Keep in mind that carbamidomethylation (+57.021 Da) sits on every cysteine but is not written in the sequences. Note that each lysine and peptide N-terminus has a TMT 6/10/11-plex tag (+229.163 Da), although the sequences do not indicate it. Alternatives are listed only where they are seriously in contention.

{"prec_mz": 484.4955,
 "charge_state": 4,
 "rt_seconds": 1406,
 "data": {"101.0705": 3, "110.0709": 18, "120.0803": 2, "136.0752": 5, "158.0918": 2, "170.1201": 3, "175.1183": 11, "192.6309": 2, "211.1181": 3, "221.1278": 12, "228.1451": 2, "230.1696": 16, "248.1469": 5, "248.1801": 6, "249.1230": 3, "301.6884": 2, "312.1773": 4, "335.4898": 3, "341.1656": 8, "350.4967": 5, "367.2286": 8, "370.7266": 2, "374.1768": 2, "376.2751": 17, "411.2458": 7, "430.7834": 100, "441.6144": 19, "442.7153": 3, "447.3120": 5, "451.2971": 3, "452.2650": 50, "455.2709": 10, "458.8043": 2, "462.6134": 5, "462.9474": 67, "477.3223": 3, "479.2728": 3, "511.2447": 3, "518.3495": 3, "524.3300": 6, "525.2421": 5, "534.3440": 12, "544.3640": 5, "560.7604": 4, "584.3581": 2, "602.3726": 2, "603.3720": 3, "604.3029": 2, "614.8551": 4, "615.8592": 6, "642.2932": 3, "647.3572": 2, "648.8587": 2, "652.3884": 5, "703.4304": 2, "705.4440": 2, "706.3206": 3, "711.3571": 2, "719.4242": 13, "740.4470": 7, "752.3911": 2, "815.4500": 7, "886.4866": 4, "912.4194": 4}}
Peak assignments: y1 at 175.1183; y2 at 312.1773; y3 at 411.2458; y4 at 524.3300; y5 at 652.3884; y6 at 815.4500; y7 at 886.4866; b1 at 367.2286; b2²⁺ at 248.1469; b5 at 752.3911; b6 at 912.4194; b7²⁺ at 525.2421; b7³⁺ at 350.4967; b8²⁺ at 560.7604; b8³⁺ at 374.1768; b9²⁺ at 642.2932; b10²⁺ at 706.3206; y1-NH3 at 158.0918; immonium Q at 101.0705; immonium H at 110.0709; immonium Y at 136.0752; cleaved tag at 230.1696
Proposed peptide: HQADACHAYQIVHR
Certainty: 99%
PTMs: only the fixed ones
Chemical formula: C80[13C]4H128N27[15N]O23S
Bonds covered: 11 of 13
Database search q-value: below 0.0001
Protein: Legumain (LGMN, A0ABI7XKC3)
Protein positions: 45-58
Organism: Felis catus

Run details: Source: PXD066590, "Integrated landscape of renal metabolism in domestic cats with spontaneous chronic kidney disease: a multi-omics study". This sample is of Felis catus origin. Conditions of this sample: material: kidney cortex. Digested with trypsin. Instrument | Orbitrap Fusion Lumos.